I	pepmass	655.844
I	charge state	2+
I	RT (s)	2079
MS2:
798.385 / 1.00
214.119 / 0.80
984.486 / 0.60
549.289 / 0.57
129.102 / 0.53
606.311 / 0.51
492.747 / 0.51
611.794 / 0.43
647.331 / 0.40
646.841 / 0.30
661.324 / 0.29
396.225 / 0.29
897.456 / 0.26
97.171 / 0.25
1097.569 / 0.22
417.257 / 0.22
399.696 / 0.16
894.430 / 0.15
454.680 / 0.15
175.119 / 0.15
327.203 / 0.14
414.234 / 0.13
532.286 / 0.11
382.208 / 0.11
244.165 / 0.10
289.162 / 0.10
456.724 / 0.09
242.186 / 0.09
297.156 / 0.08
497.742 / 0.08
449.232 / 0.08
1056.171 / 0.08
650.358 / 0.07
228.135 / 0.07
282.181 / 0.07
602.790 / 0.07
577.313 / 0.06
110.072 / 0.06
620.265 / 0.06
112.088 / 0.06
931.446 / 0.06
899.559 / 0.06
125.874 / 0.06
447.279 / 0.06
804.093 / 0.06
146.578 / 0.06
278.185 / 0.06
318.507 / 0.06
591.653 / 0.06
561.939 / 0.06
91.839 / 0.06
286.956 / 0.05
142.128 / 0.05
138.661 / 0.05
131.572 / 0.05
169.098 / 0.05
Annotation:
y(1) +R: 175.119
y(2) +N: 289.162
y(3) +K: 417.257
y(4) +D: 532.286
y(5) +E: 661.324
y(6) +H: 798.385
y(6)++: 399.696
y(7) +V: 897.456
y(7)++: 449.232
y(8) +S: 984.486
y(8)++: 492.747
y(9) +L: 1097.569
y(9)++: 549.289
y(10)++ +N: 606.311
b(2) +VN: 214.119
b(3) +L: 327.203
b(4) +S: 414.234
b(6) +VH: 650.358
b(8) +ED: 894.430
b(4)-H2O: 396.225
parent-H2O++: 646.841
parent-NH3++: 647.331
internal NL: 228.135
immonium H: 110.072
immonium R-NH3: 112.088
Match: VNLSVHEDKNR - 0.99
PTMs: none | Formula: C54H91N19O19 | Monoisotopic mass: 1309.6739 Da | Bonds covered: 10 of 10 | Precursor neutral mass: 1309.673 Da

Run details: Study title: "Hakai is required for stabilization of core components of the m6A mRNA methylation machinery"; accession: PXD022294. Sample species: Drosophila melanogaster. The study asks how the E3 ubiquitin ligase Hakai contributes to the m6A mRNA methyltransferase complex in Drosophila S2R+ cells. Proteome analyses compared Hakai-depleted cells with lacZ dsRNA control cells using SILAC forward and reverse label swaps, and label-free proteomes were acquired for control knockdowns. Experimental condition: strain: S2R+; material: cells; genotype: control knockdown (lacZ dsRNA). Digestion: trypsin. The instrument was Q Exactive Plus, and the fragmentation method was HCD.